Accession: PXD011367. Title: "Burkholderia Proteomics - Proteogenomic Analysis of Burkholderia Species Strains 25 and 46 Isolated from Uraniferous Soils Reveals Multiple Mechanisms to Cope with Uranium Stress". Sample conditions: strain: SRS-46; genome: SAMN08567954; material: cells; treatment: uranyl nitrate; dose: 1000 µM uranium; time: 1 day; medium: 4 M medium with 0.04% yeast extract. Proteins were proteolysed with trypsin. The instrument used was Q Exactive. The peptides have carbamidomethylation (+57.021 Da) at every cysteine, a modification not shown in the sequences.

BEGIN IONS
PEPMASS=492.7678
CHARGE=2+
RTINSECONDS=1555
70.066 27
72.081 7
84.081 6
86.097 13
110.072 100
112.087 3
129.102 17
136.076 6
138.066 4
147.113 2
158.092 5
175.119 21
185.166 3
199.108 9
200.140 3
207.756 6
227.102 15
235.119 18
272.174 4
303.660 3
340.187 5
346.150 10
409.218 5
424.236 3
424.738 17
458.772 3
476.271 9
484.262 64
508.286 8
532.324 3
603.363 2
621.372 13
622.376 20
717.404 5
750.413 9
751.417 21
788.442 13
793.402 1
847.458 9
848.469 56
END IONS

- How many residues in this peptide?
  The peptide is 8 residues long.

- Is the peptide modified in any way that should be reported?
  Nope.

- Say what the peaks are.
  immonium P 70.07, immonium V 72.08, immonium L/I 86.10, immonium H 110.07, immonium R-NH3 112.09, immonium Y 136.08, y(1)-NH3+ 158.09, y(1)+ 175.12, internal PE-CO 199.11, internal PE 227.10, b(2)+ 235.12, internal PEI 340.19, b(3)-H2O+ 346.15, y(3)+ 409.22, y(7)++ 424.24, y(4)+ 508.29, y(5)+ 621.37, y(6)+ 750.41, y(7)+ 847.46

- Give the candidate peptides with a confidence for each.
    HPEIVAYR [99%]

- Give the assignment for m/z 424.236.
  m/z 424.236 is labelled y(7)++, which refers to the last 7 residues (PEIVAYR), charge 2+.

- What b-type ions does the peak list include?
  b2.